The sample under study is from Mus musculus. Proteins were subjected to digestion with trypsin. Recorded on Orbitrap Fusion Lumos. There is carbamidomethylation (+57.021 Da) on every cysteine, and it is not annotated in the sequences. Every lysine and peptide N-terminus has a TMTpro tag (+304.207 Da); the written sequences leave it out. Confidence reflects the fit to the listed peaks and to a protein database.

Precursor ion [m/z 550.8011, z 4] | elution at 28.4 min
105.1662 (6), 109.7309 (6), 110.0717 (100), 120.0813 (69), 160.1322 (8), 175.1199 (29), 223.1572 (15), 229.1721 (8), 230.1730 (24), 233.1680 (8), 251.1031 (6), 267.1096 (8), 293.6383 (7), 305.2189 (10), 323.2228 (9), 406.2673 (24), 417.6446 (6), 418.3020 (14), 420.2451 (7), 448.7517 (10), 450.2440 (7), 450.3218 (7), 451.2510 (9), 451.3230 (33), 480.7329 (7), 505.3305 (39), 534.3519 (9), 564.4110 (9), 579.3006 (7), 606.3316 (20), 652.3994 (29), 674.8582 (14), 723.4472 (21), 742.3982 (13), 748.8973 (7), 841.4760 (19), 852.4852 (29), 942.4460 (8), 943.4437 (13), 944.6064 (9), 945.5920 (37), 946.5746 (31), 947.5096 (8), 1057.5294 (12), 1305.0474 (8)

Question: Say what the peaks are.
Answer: 175.1199: y1 | 448.7517: y4(2+) | 606.3316: y7(2+) | 674.8582: y8(2+) | 450.2440: y8(3+) | 406.2673: b1 | 505.3305: b2 | 652.3994: b3 | 723.4472: b4 | 852.4852: b5 | 267.1096: EH internal | 110.0717: imm H | 120.0813: imm F | 305.2189: intact tag

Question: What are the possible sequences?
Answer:
1. TVFAEHISDECKR	almost certain, 99%